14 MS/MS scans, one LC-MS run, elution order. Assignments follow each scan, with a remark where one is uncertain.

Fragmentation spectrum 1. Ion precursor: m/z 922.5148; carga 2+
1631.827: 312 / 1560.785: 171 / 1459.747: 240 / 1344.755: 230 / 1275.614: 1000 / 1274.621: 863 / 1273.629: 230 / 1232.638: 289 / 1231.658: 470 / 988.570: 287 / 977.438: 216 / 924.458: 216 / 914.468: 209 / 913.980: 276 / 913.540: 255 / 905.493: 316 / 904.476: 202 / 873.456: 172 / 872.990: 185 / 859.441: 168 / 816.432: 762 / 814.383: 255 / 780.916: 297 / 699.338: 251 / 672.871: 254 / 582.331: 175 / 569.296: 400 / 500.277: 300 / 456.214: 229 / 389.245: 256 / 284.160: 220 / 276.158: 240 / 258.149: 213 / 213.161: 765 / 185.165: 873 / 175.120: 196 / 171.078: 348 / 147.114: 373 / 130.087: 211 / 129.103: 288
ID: VIATDINESK(+14.02)LQELEK (60%); else VIATDINESKLQE(+14.02)LEK (25%)
From protein: Dehydrogenase/reductase SDR family member 6 (BDH2, Q9BUT1)
Neutral mass: 1843.015 Da
Peak labels (top candidate): 147.114 (y1); 276.158 (y2); 389.245 (y3); 988.570 (y8); 1231.658 (y10); 1344.755 (y11); 672.871 (y11^2+); 1459.747 (y12); 1560.785 (y13); 780.916 (y13^2+); 1631.827 (y14); 816.432 (y14^2+); 872.990 (y15^2+); 213.161 (b2); 500.277 (b5); 129.103 (y1-H2O); 130.087 (y1-NH3); 258.149 (y2-H2O); 185.165 (a2); 913.980 (precursor-NH3^2+)

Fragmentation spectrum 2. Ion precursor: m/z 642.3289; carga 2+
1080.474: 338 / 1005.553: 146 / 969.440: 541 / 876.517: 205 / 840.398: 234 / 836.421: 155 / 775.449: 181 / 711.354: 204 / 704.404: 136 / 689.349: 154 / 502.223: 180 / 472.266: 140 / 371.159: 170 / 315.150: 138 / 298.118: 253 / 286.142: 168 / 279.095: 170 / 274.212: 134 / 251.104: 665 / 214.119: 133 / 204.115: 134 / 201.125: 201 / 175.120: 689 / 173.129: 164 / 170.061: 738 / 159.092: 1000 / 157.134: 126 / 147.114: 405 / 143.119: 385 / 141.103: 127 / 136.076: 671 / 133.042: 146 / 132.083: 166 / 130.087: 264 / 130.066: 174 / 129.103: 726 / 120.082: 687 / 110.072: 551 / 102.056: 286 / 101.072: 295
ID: DYETATLSE(+14.02)IK (25%)
Neutral mass: 1282.643 Da
Peak labels: 147.114 (y1); 775.449 (y7); 876.517 (y8); 1005.553 (y9); 279.095 (b2); 129.103 (y1-H2O); 130.087 (y1-NH3); 251.104 (a2); 102.056 (imm. E); 136.076 (imm. Y)

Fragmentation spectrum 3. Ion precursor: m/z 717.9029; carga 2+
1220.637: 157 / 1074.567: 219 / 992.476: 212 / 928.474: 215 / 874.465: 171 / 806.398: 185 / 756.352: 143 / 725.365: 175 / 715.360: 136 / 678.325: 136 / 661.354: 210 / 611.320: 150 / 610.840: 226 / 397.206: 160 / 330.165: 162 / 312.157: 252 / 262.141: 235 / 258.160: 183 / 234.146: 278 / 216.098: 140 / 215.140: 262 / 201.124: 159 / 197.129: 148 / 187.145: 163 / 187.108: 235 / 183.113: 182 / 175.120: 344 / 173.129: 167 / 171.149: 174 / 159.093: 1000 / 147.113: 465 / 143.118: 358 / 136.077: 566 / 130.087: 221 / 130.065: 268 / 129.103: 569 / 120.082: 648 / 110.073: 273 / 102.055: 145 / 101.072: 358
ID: LTFAQLK(+14.02)EEVDK (20%); else LTFAQLKE(+14.02)EVDK (10%); else LTFAQLKEE(+14.02)VDK (10%)
Neutral mass: 1433.791 Da
Peak labels (top candidate): 147.113 (y1); 262.141 (y2); 1220.637 (y10); 610.840 (y10^2+); 661.354 (y11^2+); 215.140 (b2); 1074.567 (b9); 129.103 (y1-H2O); 130.087 (y1-NH3); 197.129 (b2-H2O); 187.145 (a2); 101.072 (imm. Q); 102.055 (imm. E); 120.082 (imm. F)

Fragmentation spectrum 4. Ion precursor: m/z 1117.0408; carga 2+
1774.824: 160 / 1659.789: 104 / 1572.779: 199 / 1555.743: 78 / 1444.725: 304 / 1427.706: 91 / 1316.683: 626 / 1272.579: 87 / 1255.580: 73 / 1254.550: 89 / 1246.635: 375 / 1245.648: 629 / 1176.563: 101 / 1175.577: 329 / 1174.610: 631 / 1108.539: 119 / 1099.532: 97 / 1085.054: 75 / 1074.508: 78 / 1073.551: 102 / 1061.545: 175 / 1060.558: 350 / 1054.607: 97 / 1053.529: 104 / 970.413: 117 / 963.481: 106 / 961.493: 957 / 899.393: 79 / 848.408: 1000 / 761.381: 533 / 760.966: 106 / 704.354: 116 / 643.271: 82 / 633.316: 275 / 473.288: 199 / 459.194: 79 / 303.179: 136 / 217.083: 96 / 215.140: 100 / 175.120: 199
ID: ELSEN(+0.98)SQQAANVLSGAC(+57.02)GLQR (85%)
Matched intensity: 76%
Backbone bonds with an ion: 14 of 20
From protein: Acyl-coenzyme A synthetase ACSM2A, mitochondrial (ACSM2A, Q08AH3)
Neutral mass: 2232.067 Da
Residues whose order the peaks leave open: E1-S6, G18-L19
Peak labels: 175.120 (y1); 303.179 (y2); 473.288 (y4); 633.316 (y5); 704.354 (y6); 761.381 (y7); 848.408 (y8); 961.493 (y9); 1060.558 (y10); 1174.610 (y11); 1245.648 (y12); 1316.683 (y13); 1444.725 (y14); 1572.779 (y15); 1272.579 (b12); 1427.706 (y14-NH3); 643.271 (b6-H2O); 899.393 (b8-H2O); 970.413 (b9-H2O); 1254.550 (b12-H2O); 215.140 (a2); 1108.539 (precursor-NH3^2+); 217.083 (internal SE)

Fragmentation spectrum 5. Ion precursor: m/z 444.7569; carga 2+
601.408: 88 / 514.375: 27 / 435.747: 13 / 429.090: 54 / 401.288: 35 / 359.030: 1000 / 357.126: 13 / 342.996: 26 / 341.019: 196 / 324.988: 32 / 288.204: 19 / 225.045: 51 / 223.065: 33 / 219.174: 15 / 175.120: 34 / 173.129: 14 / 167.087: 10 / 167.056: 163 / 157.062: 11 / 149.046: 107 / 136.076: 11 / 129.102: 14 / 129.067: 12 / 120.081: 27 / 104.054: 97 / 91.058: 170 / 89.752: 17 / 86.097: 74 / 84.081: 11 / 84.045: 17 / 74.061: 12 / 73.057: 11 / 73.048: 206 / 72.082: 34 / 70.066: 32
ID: (+27.99)-QMSLLLR (70%)
Neutral mass: 887.499 Da
Peak labels: 175.120 (y1); 288.204 (y2); 401.288 (y3); 514.375 (y4); 601.408 (y5); 157.062 (b1); 357.126 (b3-H2O); 129.067 (a1); 435.747 (precursor-H2O^2+); 84.045 (imm. Q-NH3); 86.097 (imm. L/I); 104.054 (imm. M)

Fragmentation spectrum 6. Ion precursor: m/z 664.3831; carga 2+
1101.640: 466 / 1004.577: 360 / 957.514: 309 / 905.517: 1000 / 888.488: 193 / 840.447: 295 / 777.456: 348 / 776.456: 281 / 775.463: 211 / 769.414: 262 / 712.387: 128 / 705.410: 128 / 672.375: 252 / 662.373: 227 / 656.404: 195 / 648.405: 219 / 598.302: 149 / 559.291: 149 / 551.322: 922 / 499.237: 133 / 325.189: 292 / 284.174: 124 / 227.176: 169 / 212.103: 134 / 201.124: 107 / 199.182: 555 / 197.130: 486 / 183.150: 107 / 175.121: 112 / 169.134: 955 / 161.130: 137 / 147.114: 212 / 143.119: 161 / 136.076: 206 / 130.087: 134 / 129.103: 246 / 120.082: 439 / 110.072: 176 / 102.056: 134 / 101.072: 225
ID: no confident match
Neutral mass: 1326.752 Da

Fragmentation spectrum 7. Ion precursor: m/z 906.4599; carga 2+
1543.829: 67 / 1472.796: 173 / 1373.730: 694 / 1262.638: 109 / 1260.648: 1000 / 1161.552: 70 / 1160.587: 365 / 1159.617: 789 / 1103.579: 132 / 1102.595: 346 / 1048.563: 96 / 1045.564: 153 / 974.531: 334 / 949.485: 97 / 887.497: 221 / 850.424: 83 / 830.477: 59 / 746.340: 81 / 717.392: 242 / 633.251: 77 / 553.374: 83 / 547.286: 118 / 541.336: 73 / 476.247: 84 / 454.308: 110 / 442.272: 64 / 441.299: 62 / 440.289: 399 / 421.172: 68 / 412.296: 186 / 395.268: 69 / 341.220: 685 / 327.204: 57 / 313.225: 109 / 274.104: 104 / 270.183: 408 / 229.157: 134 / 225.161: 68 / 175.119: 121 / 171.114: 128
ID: (+27.99)-STGFETLVVTSEDGITK (40%)
Neutral mass: 1810.905 Da
Peak labels: 850.424 (y8); 949.485 (y9); 1048.563 (y10); 274.104 (b3); 421.172 (b4); 1373.730 (y13-H2O); 633.251 (b6-H2O); 746.340 (b7-H2O)

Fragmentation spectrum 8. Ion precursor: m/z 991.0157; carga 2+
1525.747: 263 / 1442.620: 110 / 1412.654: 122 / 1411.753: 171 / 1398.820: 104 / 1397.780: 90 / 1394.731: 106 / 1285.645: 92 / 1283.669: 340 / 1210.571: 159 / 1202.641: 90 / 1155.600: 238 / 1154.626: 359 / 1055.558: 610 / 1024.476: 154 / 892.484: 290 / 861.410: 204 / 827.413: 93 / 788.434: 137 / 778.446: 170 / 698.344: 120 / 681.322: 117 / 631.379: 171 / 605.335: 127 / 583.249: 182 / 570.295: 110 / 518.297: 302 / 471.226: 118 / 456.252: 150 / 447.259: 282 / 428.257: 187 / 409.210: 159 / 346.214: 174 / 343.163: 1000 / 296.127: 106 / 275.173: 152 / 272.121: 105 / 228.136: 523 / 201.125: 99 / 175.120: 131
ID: AK(+27.99)DINQEVYNFLATAGAK (85%); else (+27.99)-AKDINQEVYNFLATAGAK (5%)
Matched intensity: 62%
Backbone bonds with an ion: 14 of 17
From protein: Aconitate hydratase, mitochondrial (ACO2, Q99798)
Neutral mass: 1980.017 Da
Residues whose order the peaks leave open: A1-K2, G16-K18
Peak labels (top candidate): 275.173 (y3); 346.214 (y4); 447.259 (y5); 518.297 (y6); 631.379 (y7); 778.446 (y8); 892.484 (y9); 1055.558 (y10); 1154.626 (y11); 1283.669 (y12); 228.136 (b2); 343.163 (b3); 456.252 (b4); 570.295 (b5); 698.344 (b6); 201.125 (y2-NH3); 681.322 (b6-NH3); 471.226 (internal DINQ)

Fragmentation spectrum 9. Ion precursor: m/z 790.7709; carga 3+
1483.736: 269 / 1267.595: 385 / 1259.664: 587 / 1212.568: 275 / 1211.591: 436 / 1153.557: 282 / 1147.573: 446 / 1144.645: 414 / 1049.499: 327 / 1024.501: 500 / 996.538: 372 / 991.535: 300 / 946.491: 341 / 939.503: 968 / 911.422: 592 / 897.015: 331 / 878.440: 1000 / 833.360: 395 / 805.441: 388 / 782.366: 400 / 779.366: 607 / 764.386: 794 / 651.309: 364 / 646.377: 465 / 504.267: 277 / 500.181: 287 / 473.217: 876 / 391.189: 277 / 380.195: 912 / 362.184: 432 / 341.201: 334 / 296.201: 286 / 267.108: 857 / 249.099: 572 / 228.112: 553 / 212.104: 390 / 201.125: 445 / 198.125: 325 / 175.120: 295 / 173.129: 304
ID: EHIIPVVVSHN(+0.98)AQMWQLLVR (85%)
Matched intensity: 30%
Backbone bonds with an ion: 7 of 19
From protein: Cadherin-16 (CDH16, O75309)
Neutral mass: 2369.291 Da
Residues whose order the peaks leave open: E1-H2, P5-V8, S9-H10, A12-V19
Peak labels: 175.120 (y1); 1144.645 (y9); 1259.664 (y10); 1483.736 (y12); 939.503 (y16^2+); 267.108 (b2); 380.195 (b3); 249.099 (b2-H2O); 362.184 (b3-H2O); 296.201 (internal PVV)

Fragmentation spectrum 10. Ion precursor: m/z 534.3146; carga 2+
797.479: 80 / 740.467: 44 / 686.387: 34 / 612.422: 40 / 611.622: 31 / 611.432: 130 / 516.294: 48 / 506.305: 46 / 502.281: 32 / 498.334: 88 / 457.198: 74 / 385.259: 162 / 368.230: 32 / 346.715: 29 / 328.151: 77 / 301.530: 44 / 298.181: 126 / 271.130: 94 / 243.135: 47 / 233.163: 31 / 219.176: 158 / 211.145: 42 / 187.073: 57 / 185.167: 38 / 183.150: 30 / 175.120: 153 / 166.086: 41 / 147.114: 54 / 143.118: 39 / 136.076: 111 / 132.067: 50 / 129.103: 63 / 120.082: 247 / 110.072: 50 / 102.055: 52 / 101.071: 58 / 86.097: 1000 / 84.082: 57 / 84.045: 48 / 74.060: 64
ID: (+27.99)-ELGELIPLR (90%)
Matched intensity: 60%
Backbone bonds with an ion: 6 of 8
From protein: Nuclear mitotic apparatus protein 1 (NUMA1, Q14980)
Neutral mass: 1066.615 Da
Residues whose order the peaks leave open: E1-L2, P7-L8
Peak labels: 175.120 (y1); 385.259 (y3); 498.334 (y4); 611.432 (y5); 740.467 (y6); 797.479 (y7); 271.130 (b2); 328.151 (b3); 457.198 (b4); 368.230 (y3-NH3); 243.135 (a2); 183.150 (internal IP-CO); 187.073 (internal GE); 211.145 (internal IP); 84.045 (imm. E-H2O); 86.097 (imm. L/I); 102.055 (imm. E)

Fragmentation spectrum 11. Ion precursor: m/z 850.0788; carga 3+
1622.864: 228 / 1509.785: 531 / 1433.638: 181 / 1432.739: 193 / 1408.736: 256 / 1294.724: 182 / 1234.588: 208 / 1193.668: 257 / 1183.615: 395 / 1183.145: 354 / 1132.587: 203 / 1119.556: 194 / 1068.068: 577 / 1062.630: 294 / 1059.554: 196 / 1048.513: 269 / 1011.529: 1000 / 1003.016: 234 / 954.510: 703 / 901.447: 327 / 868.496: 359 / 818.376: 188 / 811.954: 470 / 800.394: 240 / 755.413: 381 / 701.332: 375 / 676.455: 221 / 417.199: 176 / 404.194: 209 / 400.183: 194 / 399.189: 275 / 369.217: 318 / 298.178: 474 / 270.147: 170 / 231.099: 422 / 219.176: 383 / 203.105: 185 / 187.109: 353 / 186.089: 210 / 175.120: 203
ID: (+57.02)-AGFALDEGIANPTDAFTVFYSER (35%)
Neutral mass: 2547.215 Da
Peak labels: 175.120 (y1); 701.332 (y5); 800.394 (y6); 901.447 (y7); 1048.513 (y8); 1119.556 (y9); 1234.588 (y10); 186.089 (b2); 404.194 (b4); 818.376 (b8)

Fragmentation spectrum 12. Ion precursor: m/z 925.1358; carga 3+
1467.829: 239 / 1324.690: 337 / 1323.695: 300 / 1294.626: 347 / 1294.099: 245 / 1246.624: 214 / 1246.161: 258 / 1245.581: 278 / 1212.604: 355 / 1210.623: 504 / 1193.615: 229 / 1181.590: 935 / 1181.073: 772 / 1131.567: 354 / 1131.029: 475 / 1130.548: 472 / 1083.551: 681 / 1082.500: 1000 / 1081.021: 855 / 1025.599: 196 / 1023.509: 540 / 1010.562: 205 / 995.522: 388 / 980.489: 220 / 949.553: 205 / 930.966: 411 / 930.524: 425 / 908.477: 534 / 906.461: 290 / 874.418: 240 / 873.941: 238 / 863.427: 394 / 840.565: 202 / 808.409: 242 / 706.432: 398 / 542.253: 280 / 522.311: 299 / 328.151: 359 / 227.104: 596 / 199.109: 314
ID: unknown
Neutral mass: 2772.386 Da

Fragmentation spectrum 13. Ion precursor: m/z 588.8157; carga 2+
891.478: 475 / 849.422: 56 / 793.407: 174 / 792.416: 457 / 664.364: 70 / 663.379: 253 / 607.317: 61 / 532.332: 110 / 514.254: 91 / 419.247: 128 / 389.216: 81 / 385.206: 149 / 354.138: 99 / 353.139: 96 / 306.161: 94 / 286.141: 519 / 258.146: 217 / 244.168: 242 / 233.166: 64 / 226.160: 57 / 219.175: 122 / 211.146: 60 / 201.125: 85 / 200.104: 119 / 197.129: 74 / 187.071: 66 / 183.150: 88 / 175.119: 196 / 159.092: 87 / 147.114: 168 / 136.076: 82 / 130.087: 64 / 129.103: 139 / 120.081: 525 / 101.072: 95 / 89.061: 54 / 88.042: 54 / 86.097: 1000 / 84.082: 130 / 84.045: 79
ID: (+27.99)-SAVVEMLIMR (90%)
Matched intensity: 57%
Backbone bonds with an ion: 8 of 9
From protein: Scaffold protein ILK (ILK, Q13418)
Neutral mass: 1175.617 Da
Residues whose order the peaks leave open: S1-A2
Peak labels: 175.119 (y1); 306.161 (y2); 419.247 (y3); 532.332 (y4); 663.379 (y5); 792.416 (y6); 891.478 (y7); 187.071 (b2); 286.141 (b3); 385.206 (b4); 514.254 (b5); 258.146 (a3); 84.045 (imm. E-H2O); 86.097 (imm. L/I)

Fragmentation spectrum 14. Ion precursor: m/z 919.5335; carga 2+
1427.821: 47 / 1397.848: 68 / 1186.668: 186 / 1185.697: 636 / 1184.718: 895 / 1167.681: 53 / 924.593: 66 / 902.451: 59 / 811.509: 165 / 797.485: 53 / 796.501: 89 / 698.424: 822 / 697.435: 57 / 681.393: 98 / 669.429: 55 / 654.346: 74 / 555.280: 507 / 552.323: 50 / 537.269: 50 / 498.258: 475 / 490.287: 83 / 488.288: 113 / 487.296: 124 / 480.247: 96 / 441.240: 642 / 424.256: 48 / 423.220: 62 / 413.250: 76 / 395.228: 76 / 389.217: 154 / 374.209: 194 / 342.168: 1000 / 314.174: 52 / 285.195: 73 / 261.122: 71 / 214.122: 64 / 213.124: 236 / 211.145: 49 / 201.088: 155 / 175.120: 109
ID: (+27.99)-IAEVGGVPYLLPLVNQK (90%)
Matched intensity: 78%
Backbone bonds with an ion: 11 of 16
From protein: Ester hydrolase C11orf54 (C11orf54, Q9H0W9)
Neutral mass: 1837.052 Da
Residues whose order the peaks leave open: I1-A2, P8-Y9, P12-L13, N15-K17
Peak labels: 389.217 (y3); 488.288 (y4); 698.424 (y6); 811.509 (y7); 924.593 (y8); 1184.718 (y10); 213.124 (b2); 342.168 (b3); 441.240 (b4); 498.258 (b5); 555.280 (b6); 654.346 (b7); 681.393 (y6-NH3); 1167.681 (y10-NH3); 480.247 (b5-H2O); 537.269 (b6-H2O); 314.174 (a3); 201.088 (internal AE); 211.145 (internal LP); 214.122 (internal VN); 374.209 (internal PYL); 424.256 (internal PLVN); 487.296 (internal PYLL); 697.435 (internal PYLLPL)

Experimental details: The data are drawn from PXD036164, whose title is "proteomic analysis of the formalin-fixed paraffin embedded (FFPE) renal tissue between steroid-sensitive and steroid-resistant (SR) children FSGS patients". The sample is from Homo sapiens. Pediatric focal segmental glomerulosclerosis patients were compared by steroid response to find proteins and pathways linked to steroid resistance. Formalin-fixed paraffin-embedded renal biopsies from steroid-sensitive and steroid-resistant patients were profiled by label-free LC-MS/MS proteomics. The sample: material: kidney biopsy, formalin-fixed paraffin-embedded; clinical group: focal segmental glomerulosclerosis (children). The peptides come from proteins digested with trypsin. The spectra come from Q Exactive HF, and fragmentation was by HCD.